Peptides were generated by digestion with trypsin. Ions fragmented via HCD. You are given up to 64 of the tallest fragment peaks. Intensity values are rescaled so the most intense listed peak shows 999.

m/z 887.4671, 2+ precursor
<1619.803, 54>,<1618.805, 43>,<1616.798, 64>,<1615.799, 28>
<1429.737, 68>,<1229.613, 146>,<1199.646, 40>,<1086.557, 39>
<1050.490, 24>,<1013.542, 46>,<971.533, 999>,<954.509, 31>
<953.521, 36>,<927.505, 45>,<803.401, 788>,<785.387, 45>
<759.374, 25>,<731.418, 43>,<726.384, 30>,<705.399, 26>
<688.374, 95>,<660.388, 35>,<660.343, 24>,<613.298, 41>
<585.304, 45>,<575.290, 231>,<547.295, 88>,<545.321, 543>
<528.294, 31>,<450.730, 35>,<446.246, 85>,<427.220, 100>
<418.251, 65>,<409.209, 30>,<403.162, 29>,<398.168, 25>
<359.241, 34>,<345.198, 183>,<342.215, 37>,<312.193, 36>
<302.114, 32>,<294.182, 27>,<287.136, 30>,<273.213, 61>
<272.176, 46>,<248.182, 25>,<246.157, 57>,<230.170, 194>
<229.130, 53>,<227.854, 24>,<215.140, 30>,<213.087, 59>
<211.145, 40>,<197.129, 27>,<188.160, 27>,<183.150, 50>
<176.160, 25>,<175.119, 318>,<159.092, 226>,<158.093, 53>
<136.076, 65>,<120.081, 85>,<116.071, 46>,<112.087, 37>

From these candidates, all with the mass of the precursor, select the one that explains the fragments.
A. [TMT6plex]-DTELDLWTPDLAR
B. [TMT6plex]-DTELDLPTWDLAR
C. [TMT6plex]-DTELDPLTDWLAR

The answer is C. b and y ion matches: 12 for A, 14 for B and 16 for C.

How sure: 0.99
Peak identities:
mz,ion
175.119,y_1
246.157,y_2
359.241,y_3
545.321,y_4
660.343,y_5
971.533,y_8
1086.557,y_9
1199.646,y_10
1429.737,y_12
345.198,b_1
446.246,b_2
575.290,b_3
688.374,b_4
803.401,b_5
1013.542,b_7
1229.613,b_9
158.093,y_1-NH3
229.130,y_2-NH3
342.215,y_3-NH3
528.294,y_4-NH3
953.521,y_8-H2O
954.509,y_8-NH3
785.387,b_5-H2O
418.251,a_2
547.295,a_3
183.150,internal PL-CO
197.129,internal LT-H2O
211.145,internal PL
213.087,internal DP
215.140,internal LT
294.182,internal PLT-H2O
302.114,internal DW
312.193,internal PLT
403.162,internal TDW
427.220,internal DPLT
613.298,internal PLTDW
726.384,internal PLTDWL
112.087,imm(R-NH3)
159.092,imm(W)
230.170,tag ion